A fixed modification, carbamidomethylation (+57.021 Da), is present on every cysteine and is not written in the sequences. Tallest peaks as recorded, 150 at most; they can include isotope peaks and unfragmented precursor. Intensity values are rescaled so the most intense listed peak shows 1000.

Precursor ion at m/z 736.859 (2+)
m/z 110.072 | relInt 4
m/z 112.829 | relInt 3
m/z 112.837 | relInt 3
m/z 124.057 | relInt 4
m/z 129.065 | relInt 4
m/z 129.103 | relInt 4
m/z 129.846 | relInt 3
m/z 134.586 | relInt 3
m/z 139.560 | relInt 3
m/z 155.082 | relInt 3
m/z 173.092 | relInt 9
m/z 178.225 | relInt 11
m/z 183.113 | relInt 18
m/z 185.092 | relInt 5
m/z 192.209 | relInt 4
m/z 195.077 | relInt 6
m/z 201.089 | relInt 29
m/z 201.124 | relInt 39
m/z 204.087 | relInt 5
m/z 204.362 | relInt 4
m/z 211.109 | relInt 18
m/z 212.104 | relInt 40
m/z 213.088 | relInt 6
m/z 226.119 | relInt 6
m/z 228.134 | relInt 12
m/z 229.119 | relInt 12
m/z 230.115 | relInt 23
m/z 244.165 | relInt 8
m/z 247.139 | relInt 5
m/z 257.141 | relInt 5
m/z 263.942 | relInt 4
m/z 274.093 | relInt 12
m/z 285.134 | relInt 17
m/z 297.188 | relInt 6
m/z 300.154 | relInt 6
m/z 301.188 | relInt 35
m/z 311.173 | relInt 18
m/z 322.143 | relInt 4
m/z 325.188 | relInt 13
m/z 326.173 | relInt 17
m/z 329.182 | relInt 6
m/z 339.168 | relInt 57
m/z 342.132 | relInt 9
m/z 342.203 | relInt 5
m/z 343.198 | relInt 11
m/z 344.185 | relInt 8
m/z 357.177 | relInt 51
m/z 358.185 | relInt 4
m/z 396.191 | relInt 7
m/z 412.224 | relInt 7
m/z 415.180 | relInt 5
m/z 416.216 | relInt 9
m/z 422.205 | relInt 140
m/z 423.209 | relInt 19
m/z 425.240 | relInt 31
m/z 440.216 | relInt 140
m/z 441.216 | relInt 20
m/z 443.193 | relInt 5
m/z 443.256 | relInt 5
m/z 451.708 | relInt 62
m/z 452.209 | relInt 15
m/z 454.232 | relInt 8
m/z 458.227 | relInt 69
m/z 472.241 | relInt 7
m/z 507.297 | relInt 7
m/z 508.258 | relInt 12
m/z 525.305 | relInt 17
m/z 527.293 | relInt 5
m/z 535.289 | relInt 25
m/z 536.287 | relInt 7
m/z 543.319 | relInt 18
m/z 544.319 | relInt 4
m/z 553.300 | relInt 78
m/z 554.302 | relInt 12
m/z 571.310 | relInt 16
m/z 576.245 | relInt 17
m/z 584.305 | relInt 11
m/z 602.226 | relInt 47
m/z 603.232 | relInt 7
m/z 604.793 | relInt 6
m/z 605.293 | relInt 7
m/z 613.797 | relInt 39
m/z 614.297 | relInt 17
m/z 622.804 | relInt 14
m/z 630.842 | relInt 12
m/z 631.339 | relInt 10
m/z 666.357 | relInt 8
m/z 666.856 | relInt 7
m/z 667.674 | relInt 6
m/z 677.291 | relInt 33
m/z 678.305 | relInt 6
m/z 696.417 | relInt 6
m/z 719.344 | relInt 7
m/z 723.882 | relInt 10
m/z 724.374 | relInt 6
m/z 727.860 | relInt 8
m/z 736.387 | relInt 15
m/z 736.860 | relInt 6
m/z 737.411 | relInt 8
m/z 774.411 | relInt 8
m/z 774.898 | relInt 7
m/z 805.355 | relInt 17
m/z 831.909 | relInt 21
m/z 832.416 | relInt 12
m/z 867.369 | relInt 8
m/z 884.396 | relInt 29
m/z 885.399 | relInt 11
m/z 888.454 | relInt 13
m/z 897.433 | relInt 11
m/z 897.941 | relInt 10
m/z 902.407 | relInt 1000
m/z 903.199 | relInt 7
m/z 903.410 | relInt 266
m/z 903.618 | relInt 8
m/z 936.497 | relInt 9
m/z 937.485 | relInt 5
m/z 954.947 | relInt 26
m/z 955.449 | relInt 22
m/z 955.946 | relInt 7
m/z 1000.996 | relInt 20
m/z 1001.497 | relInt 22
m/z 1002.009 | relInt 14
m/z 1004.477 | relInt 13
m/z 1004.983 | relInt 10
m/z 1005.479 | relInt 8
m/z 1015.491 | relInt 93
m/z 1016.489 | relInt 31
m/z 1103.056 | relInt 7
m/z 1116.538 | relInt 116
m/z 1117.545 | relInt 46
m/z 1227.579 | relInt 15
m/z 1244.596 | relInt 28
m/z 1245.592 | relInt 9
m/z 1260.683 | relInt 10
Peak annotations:
mz,ion
129.103,y1-H2O
155.082,GP internal
201.124,a2
211.109,b2-H2O
212.104,QT-H2O internal
226.119,PQ internal
228.134,VQ internal
229.119,b2
230.115,QT internal
244.165,y2
301.188,y3
325.188,QTL-H2O internal
329.182,a3
339.168,b3-H2O
343.198,QTL internal
357.177,b3
358.185,b3 iso1
416.216,y4
440.216,b4-H2O
441.216,b4-H2O iso1
443.193,y8-NH3++
451.708,y8++
452.209,y8++ iso1
458.227,b4
543.319,a5
544.319,a5 iso1
553.300,b5-H2O
554.302,b5-H2O iso1
571.310,b5
576.245,y5
602.226,PQTCD internal
603.232,PQTCD internal iso1
613.797,y11-H2O++
614.297,y11-H2O++ iso1
622.804,y11++
677.291,y6
727.860,precursor-H2O++
736.860,precursor++
805.355,y7
884.396,y8-H2O
885.399,y8-H2O iso1
902.407,y8
903.410,y8 iso1
1015.491,y9
1016.489,y9 iso1
1116.538,y10
1117.545,y10 iso1
1227.579,y11-NH3
1244.596,y11
1245.592,y11 iso1
Plausible peptides:
- EVQTLPQTCDGPK, 99%
Calculated monoisotopic mass: 1471.6977 Da
Explained intensity: 74%
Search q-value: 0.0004
Taxon: Bos taurus
Measured neutral mass: 1471.703 Da
Termini: one end was not made by the enzyme

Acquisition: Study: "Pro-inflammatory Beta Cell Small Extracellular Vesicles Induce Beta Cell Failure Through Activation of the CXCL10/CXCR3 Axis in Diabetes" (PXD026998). The biological source of the sample is Mus musculus. The sample: strain: MIN6; material: small extracellular vesicles from beta cells; treatment: pro-inflammatory cytokines. For digestion, trypsin was used. The spectra come from Orbitrap Fusion Lumos, and fragmentation was by HCD.